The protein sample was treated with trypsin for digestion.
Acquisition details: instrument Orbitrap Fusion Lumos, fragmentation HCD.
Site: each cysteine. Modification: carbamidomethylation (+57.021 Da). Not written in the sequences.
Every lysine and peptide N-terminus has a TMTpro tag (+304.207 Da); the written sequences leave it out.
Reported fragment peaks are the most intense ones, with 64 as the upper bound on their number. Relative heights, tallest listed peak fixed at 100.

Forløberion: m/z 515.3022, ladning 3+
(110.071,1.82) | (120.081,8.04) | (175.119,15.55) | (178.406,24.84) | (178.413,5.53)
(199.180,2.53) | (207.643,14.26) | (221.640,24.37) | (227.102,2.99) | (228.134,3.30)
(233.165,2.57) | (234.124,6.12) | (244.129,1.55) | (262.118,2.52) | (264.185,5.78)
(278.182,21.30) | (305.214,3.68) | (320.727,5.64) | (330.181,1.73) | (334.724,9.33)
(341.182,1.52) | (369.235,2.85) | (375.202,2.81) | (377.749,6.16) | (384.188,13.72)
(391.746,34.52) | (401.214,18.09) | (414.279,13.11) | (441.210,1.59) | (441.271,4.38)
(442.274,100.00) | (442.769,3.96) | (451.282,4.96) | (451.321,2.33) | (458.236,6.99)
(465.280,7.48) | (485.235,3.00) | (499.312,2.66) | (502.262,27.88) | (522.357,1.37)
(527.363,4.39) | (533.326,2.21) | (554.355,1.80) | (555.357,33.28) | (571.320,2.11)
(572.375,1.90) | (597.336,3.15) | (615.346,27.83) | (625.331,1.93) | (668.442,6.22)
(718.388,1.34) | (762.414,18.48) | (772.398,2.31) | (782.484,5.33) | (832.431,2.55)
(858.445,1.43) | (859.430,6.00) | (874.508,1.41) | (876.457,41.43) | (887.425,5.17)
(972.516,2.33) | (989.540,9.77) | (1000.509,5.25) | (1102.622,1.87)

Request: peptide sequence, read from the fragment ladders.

Given a precursor m/z of 515.3022 and a charge of 3+, the neutral mass equals 1542.885 Da.

The y ladder begins at 19.018 (water plus a proton) and is read from the C-terminus:
y1 175.119: +156.101 = R
y3 401.214: +226.095 = a gap that fits E + P (order open)
y4 502.262: +101.048 = T
y5 615.346: +113.084 = L/I
y6 762.414: +147.068 = F
y7 876.457: +114.043 = N
y8 989.540: +113.083 = L/I
y9 1102.622: +113.082 = L/I
From the last y ion to the whole peptide (MH+): 441.27 = H with the terminal +304.21

b series (read from the N-terminus; start 1.007, a proton):
b1 442.274: +441.267 = H with the terminal +304.21
b2 555.357: +113.083 = L/I
b3 668.442: +113.085 = L/I
b4 782.484: +114.042 = N

Result: HLLNFLT<gap 226.095>R, incomplete where a mass is shown. Mass does not tell L from I, so L stands for either.

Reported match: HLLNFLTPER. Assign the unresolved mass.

226.095: PE, 226.095 by calculation
Whole peptide: calculated 1542.884 Da, measured 1542.885.

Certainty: 0.99
Matched peaks:
110.071 → imm H
120.081 → imm F
175.119 → y1
221.640 → b1^2
227.102 → internal PE
228.134 → internal LN
234.124 → internal NF-CO
262.118 → internal NF
278.182 → b2^2
305.214 → whole tag
334.724 → b3^2
375.202 → internal LNF
384.188 → y3-NH3
391.746 → b4^2
401.214 → y3
414.279 → a1
442.274 → b1
465.280 → b5^2
485.235 → y4-NH3
502.262 → y4
527.363 → a2
555.357 → b2
597.336 → y5-H2O
615.346 → y5
668.442 → b3
762.414 → y6
782.484 → b4
858.445 → y7-H2O
859.430 → y7-NH3
876.457 → y7
972.516 → y8-NH3
989.540 → y8
1102.622 → y9